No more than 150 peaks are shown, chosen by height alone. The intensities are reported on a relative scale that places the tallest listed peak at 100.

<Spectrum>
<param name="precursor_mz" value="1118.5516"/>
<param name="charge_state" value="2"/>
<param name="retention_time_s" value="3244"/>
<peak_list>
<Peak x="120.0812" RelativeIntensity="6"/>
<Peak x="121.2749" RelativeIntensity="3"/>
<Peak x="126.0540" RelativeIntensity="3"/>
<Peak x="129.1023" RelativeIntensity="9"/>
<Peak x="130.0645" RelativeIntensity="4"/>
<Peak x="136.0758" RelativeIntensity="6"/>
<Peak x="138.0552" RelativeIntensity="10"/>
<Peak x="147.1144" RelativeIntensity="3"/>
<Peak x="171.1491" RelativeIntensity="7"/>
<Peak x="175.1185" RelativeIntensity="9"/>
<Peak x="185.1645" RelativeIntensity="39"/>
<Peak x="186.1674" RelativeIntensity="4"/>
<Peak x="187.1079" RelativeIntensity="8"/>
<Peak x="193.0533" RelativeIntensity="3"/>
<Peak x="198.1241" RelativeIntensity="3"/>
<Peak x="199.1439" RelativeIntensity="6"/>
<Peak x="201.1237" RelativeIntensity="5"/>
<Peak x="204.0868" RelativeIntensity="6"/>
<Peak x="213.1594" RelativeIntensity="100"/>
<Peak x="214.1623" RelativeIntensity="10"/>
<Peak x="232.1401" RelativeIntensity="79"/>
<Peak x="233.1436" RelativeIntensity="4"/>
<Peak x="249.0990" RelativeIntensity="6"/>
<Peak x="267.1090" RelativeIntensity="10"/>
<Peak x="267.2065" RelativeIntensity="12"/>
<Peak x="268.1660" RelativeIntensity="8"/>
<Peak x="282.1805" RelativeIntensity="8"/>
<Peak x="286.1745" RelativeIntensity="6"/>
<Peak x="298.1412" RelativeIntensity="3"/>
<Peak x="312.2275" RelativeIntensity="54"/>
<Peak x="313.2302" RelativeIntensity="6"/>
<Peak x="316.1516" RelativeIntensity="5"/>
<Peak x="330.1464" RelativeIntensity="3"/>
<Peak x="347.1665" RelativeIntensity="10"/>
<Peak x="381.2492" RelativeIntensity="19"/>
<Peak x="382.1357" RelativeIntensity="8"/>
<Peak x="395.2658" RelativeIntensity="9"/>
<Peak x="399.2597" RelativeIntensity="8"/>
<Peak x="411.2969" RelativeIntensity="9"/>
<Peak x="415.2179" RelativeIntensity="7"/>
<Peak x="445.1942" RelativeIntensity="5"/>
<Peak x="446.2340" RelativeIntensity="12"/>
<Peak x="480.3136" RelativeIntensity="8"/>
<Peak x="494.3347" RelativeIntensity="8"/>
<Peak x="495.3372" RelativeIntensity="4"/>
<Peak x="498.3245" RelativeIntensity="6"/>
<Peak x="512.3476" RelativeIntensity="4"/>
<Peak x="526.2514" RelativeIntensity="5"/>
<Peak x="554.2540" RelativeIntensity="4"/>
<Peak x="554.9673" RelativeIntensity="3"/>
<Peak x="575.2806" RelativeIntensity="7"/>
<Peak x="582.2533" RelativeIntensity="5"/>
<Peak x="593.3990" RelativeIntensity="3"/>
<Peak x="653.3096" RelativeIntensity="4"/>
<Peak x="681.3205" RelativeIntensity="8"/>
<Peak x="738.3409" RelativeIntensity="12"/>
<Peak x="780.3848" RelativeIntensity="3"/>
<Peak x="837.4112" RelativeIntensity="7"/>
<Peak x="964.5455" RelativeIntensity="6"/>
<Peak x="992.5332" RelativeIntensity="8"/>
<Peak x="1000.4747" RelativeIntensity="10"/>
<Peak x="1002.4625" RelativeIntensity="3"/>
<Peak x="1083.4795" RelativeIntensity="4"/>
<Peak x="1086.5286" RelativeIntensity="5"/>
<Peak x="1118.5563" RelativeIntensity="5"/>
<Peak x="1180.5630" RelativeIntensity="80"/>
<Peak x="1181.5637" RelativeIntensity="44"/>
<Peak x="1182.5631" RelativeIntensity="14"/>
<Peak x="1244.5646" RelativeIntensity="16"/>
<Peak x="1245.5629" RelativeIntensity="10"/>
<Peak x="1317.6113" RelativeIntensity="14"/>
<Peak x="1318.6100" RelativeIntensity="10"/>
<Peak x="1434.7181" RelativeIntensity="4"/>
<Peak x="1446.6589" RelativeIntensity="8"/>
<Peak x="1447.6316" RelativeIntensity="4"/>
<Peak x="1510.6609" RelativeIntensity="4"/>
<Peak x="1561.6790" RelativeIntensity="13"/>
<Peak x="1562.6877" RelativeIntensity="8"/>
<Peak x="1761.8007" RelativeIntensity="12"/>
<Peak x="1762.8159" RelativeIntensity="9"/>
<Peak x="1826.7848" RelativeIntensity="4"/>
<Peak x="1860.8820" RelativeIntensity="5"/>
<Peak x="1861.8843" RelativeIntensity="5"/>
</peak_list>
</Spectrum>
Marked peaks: 175.12 is y1+ +R | 232.14 is y2+ +G | 347.17 is y3+ +D | 446.23 is y4+ +V | 575.28 is y5+ +E | 738.34 is y6+ +Y | 837.41 is y7+ +V | 1000.47 is y8+ +Y | 1244.56 is y10+ +PM[Oxidation] | 1510.66 is y12+ +EH | 213.16 is b2+ +VL | 312.23 is b3+ +V | 411.30 is b4+ +V | 498.32 is b5+ +S | 992.53 is b9+ | 1180.56 is y10-CH4SO+ | 1446.66 is y12-CH4SO+ | 1761.80 is y15-CH4SO+ | 1860.88 is y16-CH4SO+ | 480.31 is b5-H2O+ | 593.40 is b6-H2O+ | 185.16 is a2+ | 964.55 is a9+ | 1118.56 is precursor++ | 171.15 is int(VV-CO) | 187.11 is int(VS) | 199.14 is int(VV) | 201.12 is int(SI) | 249.10 is int(EH-H2O) | 267.11 is int(EH) | 268.17 is int(VVS-H2O) | 286.17 is int(VVS) | 298.14 is int(SID-H2O) | 316.15 is int(SID) | 382.14 is int(DEH) | 399.26 is int(LVVS) | 415.22 is int(VSID) | 445.19 is int(SIDE) | 136.08 is Imm-Y | 186.17 is a2+ 13C | 214.16 is b2+ 13C | 233.14 is y2+ 13C | 313.23 is b3+ 13C | 1181.56 is y10-CH4SO+ 13C | 1182.56 is y10-CH4SO+ 13C2 | 1245.56 is y10+ 13C | 1762.82 is y15-CH4SO+ 13C | 1861.88 is y16-CH4SO+ 13C
Rank 1: VLVVSIDEHPM[Oxidation]YVYEVDGR
Confidence: high
Elemental formula: C100H154N24O32S; Theoretical neutral mass: 2235.0882 Da; Mass error: +0.2 ppm; Share of listed intensity explained: 76%; Backbone bonds with an ion: 14 of 18; Observed mass: 2235.089 Da

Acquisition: Experimental condition: material: conidial surface peptides (trypsin shaving); medium: potato dextrose agar. The protease used was trypsin. Mass spectrometer: Q Exactive HF.